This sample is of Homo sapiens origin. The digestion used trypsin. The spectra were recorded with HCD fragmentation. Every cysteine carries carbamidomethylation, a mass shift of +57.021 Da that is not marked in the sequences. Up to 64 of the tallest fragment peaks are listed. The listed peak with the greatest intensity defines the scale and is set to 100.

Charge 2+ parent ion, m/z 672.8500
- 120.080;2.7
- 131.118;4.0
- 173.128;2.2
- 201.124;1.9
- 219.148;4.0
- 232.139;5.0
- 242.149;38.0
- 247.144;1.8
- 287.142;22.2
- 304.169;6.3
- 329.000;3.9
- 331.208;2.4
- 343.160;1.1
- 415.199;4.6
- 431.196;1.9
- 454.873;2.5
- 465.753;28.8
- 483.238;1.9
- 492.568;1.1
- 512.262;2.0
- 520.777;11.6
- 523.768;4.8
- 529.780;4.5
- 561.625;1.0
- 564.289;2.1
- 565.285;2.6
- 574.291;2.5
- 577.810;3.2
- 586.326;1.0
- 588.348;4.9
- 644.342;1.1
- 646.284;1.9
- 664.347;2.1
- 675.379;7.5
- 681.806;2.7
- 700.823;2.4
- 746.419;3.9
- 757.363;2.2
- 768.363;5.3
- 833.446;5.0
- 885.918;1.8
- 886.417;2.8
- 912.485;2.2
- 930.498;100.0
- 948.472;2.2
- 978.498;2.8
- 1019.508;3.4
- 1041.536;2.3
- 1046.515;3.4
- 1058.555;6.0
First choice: [Acetyl]-MIQPSASGSLVGR (0.99)
PTMs: acetylation on the N-terminus
Calculated mass: 1343.6867 Da
Share of listed intensity explained: 77%
Cleavages seen: 9 of 12
Protein: Geminin (GMNN, O75496)
Location: 28-40
Residues whose order the peaks leave open: G8-L10, G12-R13
What each peak is: 173.128 (int SL-CO), 201.124 (int SL), 232.139 (y2), 242.149 (int IQ), 287.142 (b2), 331.208 (y3), 343.160 (int PSAS), 415.199 (b3), 465.753 (y10++), 520.777 (y11-H2O++), 529.780 (y11++), 577.810 (y12-NH3++), 586.326 (y12++), 588.348 (y6), 675.379 (y7), 746.419 (y8), 757.363 (b7), 833.446 (y9), 912.485 (y10-H2O), 930.498 (y10), 1041.536 (y11-NH3), 1058.555 (y11)